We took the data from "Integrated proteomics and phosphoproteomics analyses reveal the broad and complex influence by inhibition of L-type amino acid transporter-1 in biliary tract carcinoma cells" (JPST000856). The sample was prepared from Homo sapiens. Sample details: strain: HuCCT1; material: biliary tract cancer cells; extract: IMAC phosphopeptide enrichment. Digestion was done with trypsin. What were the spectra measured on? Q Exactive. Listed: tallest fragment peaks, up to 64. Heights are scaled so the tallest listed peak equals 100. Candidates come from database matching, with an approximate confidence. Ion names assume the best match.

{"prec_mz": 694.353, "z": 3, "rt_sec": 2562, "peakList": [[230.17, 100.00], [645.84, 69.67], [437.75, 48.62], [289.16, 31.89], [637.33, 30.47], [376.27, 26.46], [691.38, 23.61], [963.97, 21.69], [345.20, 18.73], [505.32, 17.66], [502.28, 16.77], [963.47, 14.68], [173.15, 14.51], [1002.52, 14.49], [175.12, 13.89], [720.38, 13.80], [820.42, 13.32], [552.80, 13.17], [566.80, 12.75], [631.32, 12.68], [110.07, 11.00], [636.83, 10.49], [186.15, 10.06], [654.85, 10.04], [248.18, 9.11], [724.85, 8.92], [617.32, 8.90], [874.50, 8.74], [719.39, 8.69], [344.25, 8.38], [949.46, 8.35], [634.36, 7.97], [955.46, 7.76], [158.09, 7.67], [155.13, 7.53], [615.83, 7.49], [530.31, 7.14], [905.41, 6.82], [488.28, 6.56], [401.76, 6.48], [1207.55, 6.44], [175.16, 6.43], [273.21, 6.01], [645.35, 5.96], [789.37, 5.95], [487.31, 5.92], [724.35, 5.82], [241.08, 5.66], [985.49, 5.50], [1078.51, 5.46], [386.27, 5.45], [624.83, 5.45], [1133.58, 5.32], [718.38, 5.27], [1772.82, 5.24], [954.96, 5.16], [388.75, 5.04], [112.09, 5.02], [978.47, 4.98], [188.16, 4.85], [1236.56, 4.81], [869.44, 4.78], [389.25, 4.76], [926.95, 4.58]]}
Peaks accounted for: tag ion (230.17), b1 (345.20), y1 (376.27), b4(2+) (437.75), y2-H2O (487.31), b5(2+) (502.28), y2 (505.32), internal K[+229.1629]GD (530.31), b6(2+) (566.80), b7(2+) (631.32), y3 (634.36), y4 (691.38), b9(2+) (724.35), b9(2+) M+1 (724.85), y5 (820.42), b4 (874.50), y6 (949.46), y7 (1078.51), y8 (1207.55)
Best match: [+229.1629]-DK[+229.1629]GDEEEEGEEK[+229.1629]
Probability correct: 0.99
Molecular formula: C78[13C]12H144N17[15N]3O35
Calculated monoisotopic mass: 2080.0417 Da
Bonds covered: 9 of 11
Protein's organism: Homo sapiens
Neutral mass: 2080.037 Da
Order not fixed by the main ion series: K2-D4